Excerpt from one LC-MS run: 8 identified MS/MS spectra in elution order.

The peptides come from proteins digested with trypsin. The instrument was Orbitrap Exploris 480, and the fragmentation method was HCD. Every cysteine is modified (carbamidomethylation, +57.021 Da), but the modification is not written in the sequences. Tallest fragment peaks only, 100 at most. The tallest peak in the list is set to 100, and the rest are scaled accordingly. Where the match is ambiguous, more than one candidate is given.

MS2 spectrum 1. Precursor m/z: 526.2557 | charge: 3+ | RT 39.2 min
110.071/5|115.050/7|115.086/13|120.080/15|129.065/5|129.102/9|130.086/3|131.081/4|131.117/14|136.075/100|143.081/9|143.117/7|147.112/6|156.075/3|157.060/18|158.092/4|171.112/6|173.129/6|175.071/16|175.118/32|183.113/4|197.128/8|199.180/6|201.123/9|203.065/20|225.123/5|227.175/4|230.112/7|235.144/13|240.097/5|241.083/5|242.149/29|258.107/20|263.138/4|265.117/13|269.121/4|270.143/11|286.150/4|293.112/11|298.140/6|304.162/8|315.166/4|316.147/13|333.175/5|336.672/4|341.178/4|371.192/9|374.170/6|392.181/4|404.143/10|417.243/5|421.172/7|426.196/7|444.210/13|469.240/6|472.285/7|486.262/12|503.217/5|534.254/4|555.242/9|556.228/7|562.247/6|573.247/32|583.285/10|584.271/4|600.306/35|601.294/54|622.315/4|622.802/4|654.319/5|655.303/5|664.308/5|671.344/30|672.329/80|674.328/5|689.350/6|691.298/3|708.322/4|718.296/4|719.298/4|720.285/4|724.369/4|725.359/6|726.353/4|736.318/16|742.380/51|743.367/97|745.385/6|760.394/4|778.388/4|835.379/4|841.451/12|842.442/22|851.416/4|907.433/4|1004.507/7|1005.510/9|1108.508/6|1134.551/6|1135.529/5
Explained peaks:
115.086	internal-AA-CO
136.075	imm. Y
143.081	internal-AA
143.117	internal-VA-CO
158.092	y1-NH3
171.112	internal-VA
175.071	a2
175.118	y1
183.113	internal-S[Dehydrated]L
203.065	b2
230.112	internal-QE-CO
235.144	internal-YV-CO
240.097	internal-QE-H2O
242.149	internal-LQ
258.107	internal-QE
263.138	internal-YV
265.117	internal-EY-CO
286.150	y2-H2O
293.112	internal-EY
298.140	b3-H2O
304.162	y2
316.147	b3
371.192	internal-LQE
374.170	internal-EYV-H2O
392.181	internal-EYV
417.243	y3
421.172	internal-QEY
426.196	b4-H2O
444.210	b4
469.240	y4-NH3
486.262	y4
534.254	internal-LQEY
555.242	b5-H2O
556.228	b5-NH3
573.247	b5
583.285	y5-NH3
600.306	y5
622.315	y11-H2O++
622.802	y11-NH3++
654.319	y6-NH3
671.344	y6
718.296	b6-H2O
719.298	b6-NH3
724.369	y7-H2O
725.359	y7-NH3
736.318	b6
742.380	y7
835.379	b7
841.451	y8
1004.507	y9
Proposed peptides: {"SDLQEYVAANS[Dehydrated]LER": "fairly high"}
Chemical formula: C67H105N19O25
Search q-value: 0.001
Residues the ladder does not order: S1-D2

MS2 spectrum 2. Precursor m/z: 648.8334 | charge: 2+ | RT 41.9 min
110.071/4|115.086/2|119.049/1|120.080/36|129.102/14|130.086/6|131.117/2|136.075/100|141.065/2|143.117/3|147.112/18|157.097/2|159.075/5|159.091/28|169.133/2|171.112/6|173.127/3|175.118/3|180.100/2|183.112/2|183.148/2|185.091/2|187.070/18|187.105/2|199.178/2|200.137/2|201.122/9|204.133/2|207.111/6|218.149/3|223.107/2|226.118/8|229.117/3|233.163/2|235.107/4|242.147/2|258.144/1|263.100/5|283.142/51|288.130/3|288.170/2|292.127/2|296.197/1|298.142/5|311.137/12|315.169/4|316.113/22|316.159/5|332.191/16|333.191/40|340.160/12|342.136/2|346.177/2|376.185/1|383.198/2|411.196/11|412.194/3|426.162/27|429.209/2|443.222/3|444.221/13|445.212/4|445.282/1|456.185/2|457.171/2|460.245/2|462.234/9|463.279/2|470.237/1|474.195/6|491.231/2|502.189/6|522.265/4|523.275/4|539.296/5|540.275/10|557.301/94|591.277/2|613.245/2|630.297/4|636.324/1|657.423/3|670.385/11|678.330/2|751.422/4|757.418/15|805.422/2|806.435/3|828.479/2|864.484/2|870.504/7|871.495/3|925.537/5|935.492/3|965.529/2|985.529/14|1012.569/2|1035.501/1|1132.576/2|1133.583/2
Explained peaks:
120.080	imm. F
129.102	y1-H2O
130.086	y1-NH3
136.075	imm. Y
147.112	y1
200.137	y2-H2O
201.122	y2-NH3
218.149	y2
226.118	internal-PQ
229.117	internal-DL
235.107	internal-FD-CO
263.100	internal-FD
283.142	a2
311.137	b2
332.191	y3
340.160	internal-PQN
376.185	internal-FDL
411.196	internal-PQNA
426.162	b3
443.222	y4-NH3
460.245	y4
540.275	y5-NH3
557.301	y5
670.385	y6
757.418	y7
870.504	y8
985.529	y9
Proposed peptides: {"YFDLSIPQNAK via the M+1 peak": "high"}
Chemical formula: C60H90N14O18
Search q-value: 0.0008
Residues the ladder does not order: Y1-F2

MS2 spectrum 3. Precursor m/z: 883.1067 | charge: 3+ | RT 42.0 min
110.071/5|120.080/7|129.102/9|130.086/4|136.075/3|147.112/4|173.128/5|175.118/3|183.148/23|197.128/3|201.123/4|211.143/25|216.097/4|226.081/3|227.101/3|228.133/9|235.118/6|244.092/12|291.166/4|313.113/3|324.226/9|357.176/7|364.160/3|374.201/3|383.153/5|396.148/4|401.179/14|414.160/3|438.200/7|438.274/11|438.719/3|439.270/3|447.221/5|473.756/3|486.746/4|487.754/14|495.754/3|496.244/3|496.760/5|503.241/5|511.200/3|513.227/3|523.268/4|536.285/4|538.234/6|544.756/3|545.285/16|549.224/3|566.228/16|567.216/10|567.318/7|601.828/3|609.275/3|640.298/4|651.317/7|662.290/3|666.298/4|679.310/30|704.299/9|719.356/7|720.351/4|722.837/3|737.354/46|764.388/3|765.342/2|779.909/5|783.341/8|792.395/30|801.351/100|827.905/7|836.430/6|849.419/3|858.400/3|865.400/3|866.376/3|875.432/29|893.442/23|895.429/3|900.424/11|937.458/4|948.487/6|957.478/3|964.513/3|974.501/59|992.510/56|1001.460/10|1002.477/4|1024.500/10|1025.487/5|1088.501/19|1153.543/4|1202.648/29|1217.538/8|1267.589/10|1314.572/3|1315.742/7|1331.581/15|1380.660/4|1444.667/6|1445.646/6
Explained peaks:
110.071	imm. H
129.102	y1-H2O
130.086	y1-NH3
147.112	y1
173.128	internal-TV-CO
183.148	internal-PI-CO
197.128	internal-VP
201.123	internal-TV
211.143	internal-PI
216.097	internal-NE-CO
226.081	internal-NE-H2O
228.133	internal-IN
235.118	internal-PH
244.092	internal-NE
291.166	y3
324.226	internal-PII
357.176	internal-INE
364.160	internal-PHE
374.201	y4-CH4SO
401.179	y7++
438.200	y4
447.221	b8++
487.754	b9-H2O++
496.760	b9++
503.241	y5-CH4SO
536.285	b10-H2O++
538.234	a5
544.756	y10++
545.285	b10++
566.228	b5
601.828	b11++
609.275	y11++
640.298	y6-CH4SO
651.317	a6
662.290	b6-NH3
666.298	y12++
679.310	b6
704.299	y6
722.837	y13++
737.354	y7-CH4SO
779.909	b14++
783.341	y7-H2O
792.395	b7
801.351	y7
827.905	y15++
875.432	b8-H2O
893.442	b8
900.424	y8
964.513	a9
974.501	b9-H2O
992.510	b9
1001.460	y9
1024.500	y10-CH4SO
1088.501	y10
1153.543	y11-CH4SO
1202.648	b11
1217.538	y11
1267.589	y12-CH4SO
1315.742	b12
1331.581	y12
1380.660	y13-CH4SO
1444.667	y13
Proposed peptides: {"DAQNHLITVPIINESTVPHEM[Oxidation]SGK via the M+1 peak": "high"}
Chemical formula: C113H184N32O39S
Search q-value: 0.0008
Residues the ladder does not order: D1-H5, H19-E20, S22-G23

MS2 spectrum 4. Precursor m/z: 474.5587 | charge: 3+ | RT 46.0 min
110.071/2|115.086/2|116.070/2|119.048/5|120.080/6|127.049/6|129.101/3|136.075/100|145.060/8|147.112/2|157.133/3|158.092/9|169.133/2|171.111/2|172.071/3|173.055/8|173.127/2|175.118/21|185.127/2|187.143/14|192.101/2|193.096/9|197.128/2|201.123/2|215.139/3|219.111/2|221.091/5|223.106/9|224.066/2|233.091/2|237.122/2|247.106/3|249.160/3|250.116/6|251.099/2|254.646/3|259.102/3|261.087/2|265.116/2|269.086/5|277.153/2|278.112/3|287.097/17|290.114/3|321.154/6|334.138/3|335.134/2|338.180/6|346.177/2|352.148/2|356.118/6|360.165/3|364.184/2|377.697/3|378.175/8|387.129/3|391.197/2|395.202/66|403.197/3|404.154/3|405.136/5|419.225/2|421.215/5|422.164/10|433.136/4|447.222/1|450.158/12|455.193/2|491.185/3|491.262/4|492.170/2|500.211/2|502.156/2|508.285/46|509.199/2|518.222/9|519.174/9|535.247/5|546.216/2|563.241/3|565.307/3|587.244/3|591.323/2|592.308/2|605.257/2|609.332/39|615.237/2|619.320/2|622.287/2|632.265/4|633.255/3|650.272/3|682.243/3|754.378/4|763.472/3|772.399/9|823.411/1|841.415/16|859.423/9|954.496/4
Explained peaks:
136.075	imm. Y
145.060	a2
158.092	y1-NH3
171.111	internal-LG
172.071	internal-GN
173.055	b2
173.127	internal-LS-CO
175.118	y1
187.143	internal-TL-CO
193.096	internal-GY-CO
197.128	internal-TL-H2O
201.123	internal-LS
215.139	internal-TL
221.091	internal-GY
223.106	internal-SY-CO
233.091	internal-SY-H2O
237.122	internal-YT-CO
247.106	internal-YT-H2O
249.160	internal-YL-CO
250.116	internal-NY-CO
251.099	internal-SY
254.646	y4++
259.102	a3
265.116	internal-YT
269.086	b3-H2O
277.153	internal-YL
278.112	internal-NY
287.097	b3
321.154	y2-NH3
334.138	internal-SYT-H2O
335.134	internal-GNY
338.180	y2
346.177	internal-YLS-H2O
352.148	internal-SYT
364.184	internal-YLS
377.697	y6-H2O++
378.175	y3-NH3
391.197	internal-NYL
395.202	y3
421.215	y7-H2O++
422.164	a4
433.136	b4-NH3
450.158	b4
491.262	y4-NH3
508.285	y4
535.247	a5
546.216	b5-NH3
563.241	b5
591.323	y5-H2O
592.308	y5-NH3
609.332	y5
632.265	b6-H2O
650.272	b6
754.378	y6-H2O
772.399	y6
841.415	y7-H2O
859.423	y7
954.496	y8-H2O
Proposed peptides: {"N[Deamidated]GNYLSYTLGYR": "fairly high", "NGN[Deamidated]YLSYTLGYR": "very low"}
These differ only in where the modification sits.
Chemical formula: C64H92N16O21
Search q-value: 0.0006
Residues the ladder does not order: N1-G2

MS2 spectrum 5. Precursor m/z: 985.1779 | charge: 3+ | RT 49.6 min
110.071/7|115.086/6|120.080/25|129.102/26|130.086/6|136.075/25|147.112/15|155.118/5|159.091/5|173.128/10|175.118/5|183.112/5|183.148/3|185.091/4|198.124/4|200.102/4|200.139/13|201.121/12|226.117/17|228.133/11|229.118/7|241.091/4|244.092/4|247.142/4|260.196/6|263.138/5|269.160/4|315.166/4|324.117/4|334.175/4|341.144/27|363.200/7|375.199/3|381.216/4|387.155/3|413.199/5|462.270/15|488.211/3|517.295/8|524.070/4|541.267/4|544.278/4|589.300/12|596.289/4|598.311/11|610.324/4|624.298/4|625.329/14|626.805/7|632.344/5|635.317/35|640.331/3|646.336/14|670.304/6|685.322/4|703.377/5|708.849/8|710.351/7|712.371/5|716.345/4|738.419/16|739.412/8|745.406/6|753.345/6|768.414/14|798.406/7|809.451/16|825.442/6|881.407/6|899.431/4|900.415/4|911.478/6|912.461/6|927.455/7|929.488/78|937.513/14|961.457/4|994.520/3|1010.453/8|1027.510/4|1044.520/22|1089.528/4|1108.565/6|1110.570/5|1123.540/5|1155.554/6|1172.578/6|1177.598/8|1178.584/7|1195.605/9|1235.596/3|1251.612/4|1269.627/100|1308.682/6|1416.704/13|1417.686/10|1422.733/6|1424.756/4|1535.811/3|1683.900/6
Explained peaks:
120.080	imm. F
129.102	y1-H2O
130.086	y1-NH3
136.075	imm. Y
147.112	y1
173.128	internal-SI-CO
183.112	b2-NH3
185.091	internal-PS
198.124	internal-PQ-CO
200.102	internal-AQ
200.139	b2
201.121	internal-SI
226.117	internal-PQ
228.133	internal-IN
229.118	internal-VE
244.092	internal-QD
260.196	y2
263.138	internal-YV
315.166	internal-NSI
334.175	internal-AYV
341.144	internal-PQD
363.200	b3
375.199	internal-NLF
413.199	internal-PSVE
462.270	b4
488.211	internal-FPQD
517.295	y4
589.300	b11-H2O++
598.311	b11++
624.298	internal-PQDPSV
625.329	b5
626.805	y11-NH3++
635.317	y11++
646.336	y5
670.304	internal-PSVEQE
708.849	y12++
738.419	b6
745.406	y6
768.414	b14++
809.451	b7
911.478	y8-H2O
912.461	y8-NH3
929.488	y8
937.513	b8
994.520	b9
1044.520	y9
1108.565	b10
1155.554	y10-NH3
1172.578	y10
1177.598	b11-H2O
1178.584	b11-NH3
1195.605	b11
1251.612	y11-H2O
1269.627	y11
1308.682	b12
1416.704	y12
1422.733	b13
1535.811	b14
Proposed peptides: {"KAYVYLAQGNSINLFPQDPSVEQELK via the M+2 peak": "high"}
Chemical formula: C134H207N33O42
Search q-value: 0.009
Residues the ladder does not order: K1-A2, P19-S20, Q23-E24

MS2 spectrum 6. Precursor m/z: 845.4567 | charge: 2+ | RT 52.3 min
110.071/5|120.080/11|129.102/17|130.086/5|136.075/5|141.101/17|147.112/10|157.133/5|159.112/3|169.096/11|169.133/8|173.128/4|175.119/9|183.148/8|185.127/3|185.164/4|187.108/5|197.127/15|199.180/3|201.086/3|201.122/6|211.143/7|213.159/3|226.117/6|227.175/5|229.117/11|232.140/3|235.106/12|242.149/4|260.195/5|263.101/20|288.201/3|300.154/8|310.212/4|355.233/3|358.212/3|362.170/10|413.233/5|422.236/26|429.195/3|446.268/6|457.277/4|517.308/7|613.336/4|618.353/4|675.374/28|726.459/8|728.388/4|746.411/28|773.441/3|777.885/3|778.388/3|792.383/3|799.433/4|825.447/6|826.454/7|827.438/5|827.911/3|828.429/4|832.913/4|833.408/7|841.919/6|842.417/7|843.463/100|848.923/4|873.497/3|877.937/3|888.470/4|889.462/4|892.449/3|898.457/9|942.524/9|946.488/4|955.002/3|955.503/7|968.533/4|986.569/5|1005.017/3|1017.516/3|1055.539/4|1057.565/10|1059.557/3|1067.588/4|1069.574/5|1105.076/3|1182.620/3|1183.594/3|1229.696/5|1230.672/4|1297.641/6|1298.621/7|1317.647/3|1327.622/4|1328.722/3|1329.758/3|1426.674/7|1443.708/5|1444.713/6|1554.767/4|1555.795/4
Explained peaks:
120.080	imm. F
129.102	y1-H2O
130.086	y1-NH3
147.112	y1
235.106	a2
260.195	y2
263.101	b2
362.170	b3
799.433	b7-H2O
873.497	y7
946.488	b8
986.569	y8
1059.557	b9
1229.696	y10
1317.647	b11
Proposed peptides: {"DFVVDKLELEEIIK": "fairly high"}
Chemical formula: C78H128N16O25
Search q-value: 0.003
Residues the ladder does not order: D1-F2, D5-K6

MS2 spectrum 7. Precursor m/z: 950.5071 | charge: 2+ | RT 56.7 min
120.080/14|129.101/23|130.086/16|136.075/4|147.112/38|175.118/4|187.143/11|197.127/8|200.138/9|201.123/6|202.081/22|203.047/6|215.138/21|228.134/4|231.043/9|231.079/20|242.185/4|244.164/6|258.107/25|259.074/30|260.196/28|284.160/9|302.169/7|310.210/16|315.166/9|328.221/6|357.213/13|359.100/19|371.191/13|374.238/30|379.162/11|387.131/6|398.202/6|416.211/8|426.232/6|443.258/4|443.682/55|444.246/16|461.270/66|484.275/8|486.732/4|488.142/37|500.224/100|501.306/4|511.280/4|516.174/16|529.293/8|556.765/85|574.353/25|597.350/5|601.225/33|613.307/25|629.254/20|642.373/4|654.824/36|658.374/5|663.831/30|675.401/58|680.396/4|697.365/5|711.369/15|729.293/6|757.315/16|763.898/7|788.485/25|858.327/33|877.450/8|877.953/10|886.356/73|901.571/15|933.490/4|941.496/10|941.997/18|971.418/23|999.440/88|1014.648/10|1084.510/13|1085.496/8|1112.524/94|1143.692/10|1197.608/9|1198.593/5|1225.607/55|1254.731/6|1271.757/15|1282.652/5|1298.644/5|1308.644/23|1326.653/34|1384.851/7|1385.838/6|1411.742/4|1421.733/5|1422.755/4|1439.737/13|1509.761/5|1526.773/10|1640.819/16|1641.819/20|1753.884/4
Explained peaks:
129.101	y1-H2O
130.086	y1-NH3
147.112	y1
187.143	internal-IT-CO
197.127	internal-IT-H2O
200.138	internal-NI-CO
201.123	internal-IS
202.081	internal-SN
215.138	internal-IT
228.134	internal-NI
231.079	a2
242.185	y2-H2O
258.107	internal-QE
259.074	b2
260.196	y2
284.160	internal-TIS-H2O
302.169	internal-TIS
310.210	internal-LIT-H2O
315.166	internal-ISN
328.221	internal-LIT
357.213	y3-NH3
371.191	internal-QEI
374.238	y3
387.131	b3
416.211	internal-TISN
443.258	y4-H2O
444.246	y4-NH3
461.270	y4
484.275	internal-IQEL
516.174	b4
574.353	y5
629.254	b5
658.374	y6-NH3
675.401	y6
757.315	b6
788.485	y7
886.356	b7
901.571	y8
941.496	p-H2O++
941.997	p-NH3++
999.440	b8
1014.648	y9
1112.524	b9
1143.692	y10
1197.608	a10
1225.607	b10
1254.731	y11-NH3
1271.757	y11
1308.644	b11-H2O
1326.653	b11
1411.742	a12
1421.733	b12-H2O
1439.737	b12
1526.773	b13
1640.819	b14
1641.819	b14 isotope
1753.884	b15
Proposed peptides: {"M[Oxidation]E[Dehydrated]QEIQELLITISNIK": "fairly high"}
Chemical formula: C83H142N20O28S
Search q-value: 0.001
Residues the ladder does not order: M1-E2

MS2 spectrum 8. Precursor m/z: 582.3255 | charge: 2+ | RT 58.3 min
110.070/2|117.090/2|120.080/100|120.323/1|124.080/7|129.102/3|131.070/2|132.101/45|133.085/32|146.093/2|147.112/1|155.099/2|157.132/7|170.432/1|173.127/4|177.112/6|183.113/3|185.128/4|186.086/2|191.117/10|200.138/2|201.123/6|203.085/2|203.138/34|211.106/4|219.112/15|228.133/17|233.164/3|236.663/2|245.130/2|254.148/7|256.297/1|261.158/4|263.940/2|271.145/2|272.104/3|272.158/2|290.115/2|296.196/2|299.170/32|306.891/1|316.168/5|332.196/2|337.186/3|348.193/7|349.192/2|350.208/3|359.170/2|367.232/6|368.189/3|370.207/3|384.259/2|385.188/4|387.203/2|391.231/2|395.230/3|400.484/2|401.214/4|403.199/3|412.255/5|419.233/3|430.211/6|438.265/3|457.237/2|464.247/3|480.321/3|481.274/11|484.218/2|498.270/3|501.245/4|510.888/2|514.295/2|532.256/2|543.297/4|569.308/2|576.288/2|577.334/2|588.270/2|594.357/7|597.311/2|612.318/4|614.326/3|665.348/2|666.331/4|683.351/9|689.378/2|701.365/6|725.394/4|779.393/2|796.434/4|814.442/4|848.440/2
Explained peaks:
120.080	imm. F
132.101	y1
173.127	internal-SL-CO
183.113	internal-SL-H2O
185.128	y2-H2O
186.086	internal-NA
191.117	internal-FA-CO
200.138	a2
201.123	internal-SL
203.085	internal-MA
203.138	y2
211.106	b2-NH3
219.112	internal-FA
228.133	b2
233.164	internal-LF-CO
245.130	internal-LM
254.148	internal-ASL-H2O
261.158	internal-LF
272.104	internal-MAS-H2O
272.158	internal-ASL
290.115	internal-MAS
299.170	b3
316.168	internal-ALM
332.196	y3-H2O
348.193	internal-SLF
350.208	y3
384.259	a4
387.203	internal-ALMA
395.230	b4-NH3
403.199	internal-LMAS
412.255	b4
430.211	internal-NALM
543.297	b5
597.311	b6-NH3
614.326	b6
683.351	b7-H2O
701.365	b7
796.434	b8-H2O
814.442	b8
Proposed peptides: {"LNALMASLFAL": "high"}
Chemical formula: C54H90N12O14S
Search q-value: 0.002
Residues the ladder does not order: L1-N2